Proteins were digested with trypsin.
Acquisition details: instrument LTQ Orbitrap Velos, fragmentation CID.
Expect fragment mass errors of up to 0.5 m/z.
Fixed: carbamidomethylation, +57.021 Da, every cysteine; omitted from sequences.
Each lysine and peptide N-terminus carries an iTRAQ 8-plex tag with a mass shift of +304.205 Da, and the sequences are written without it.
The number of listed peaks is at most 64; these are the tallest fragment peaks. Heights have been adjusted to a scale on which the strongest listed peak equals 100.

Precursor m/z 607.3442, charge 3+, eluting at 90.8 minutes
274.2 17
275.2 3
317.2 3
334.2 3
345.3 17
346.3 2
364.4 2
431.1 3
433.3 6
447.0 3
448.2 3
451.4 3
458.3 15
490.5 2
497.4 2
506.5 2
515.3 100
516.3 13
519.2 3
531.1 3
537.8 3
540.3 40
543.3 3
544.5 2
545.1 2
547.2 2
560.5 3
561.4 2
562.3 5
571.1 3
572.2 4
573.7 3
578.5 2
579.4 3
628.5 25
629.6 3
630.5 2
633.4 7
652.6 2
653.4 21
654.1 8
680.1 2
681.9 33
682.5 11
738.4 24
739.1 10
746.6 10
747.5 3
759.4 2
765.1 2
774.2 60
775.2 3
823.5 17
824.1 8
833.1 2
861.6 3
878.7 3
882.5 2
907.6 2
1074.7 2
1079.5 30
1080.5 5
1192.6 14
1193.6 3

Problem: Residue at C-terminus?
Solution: Residue: arginine (R).

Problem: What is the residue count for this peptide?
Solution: 13 amino acid residues.

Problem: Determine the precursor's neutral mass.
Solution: 1819.011 Da. Working: subtract the proton mass 1.00728 from the m/z, then multiply by 3.

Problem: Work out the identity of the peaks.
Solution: y2 +VR (274.2) | y3 +A (345.3) | y4 +L (458.3) | y5 +G (515.3) | y6 +L (628.5) | y9 +DW(+31.99)L (1074.7) | y9 2+ (537.8) | b1 +Q (433.3) | b2 +E (562.3) | b3 +A (633.4) | b4 +I (746.6) | b5 +D (861.6) | b6 +W(+31.99) (1079.5) | b6 2+ (540.3) | b7 +L (1192.6) | b8 2+ +L (653.4) | b9 2+ +G (681.9) | b10 2+ +L (738.4) | b11 2+ +A (774.2) | b12 2+ +V (823.5) | y5-H2O (497.4) | y5 13C (516.3) | y6 13C (629.6) | b4 13C (747.5) | b6 13C (1080.5) | b7 13C (1193.6)

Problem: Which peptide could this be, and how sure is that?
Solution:
  QEAIDW(+31.99)LLGLAVR (highly likely, 90%)

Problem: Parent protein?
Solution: RNA transcription, translation and transport factor protein (Rtraf, Q6QI16, Rattus norvegicus), residues 111 to 123; the same sequence is also encoded elsewhere (other genes: 1).

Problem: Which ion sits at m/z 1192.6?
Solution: At m/z 1192.6 the ion is b7, which denotes the first 7 residues (QEAIDWL), charge 1+.

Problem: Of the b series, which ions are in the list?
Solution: b1, b2, b3, b4, b5, b6, b7, b8, b9, b10, b11 and b12.

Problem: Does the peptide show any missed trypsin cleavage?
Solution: No, none.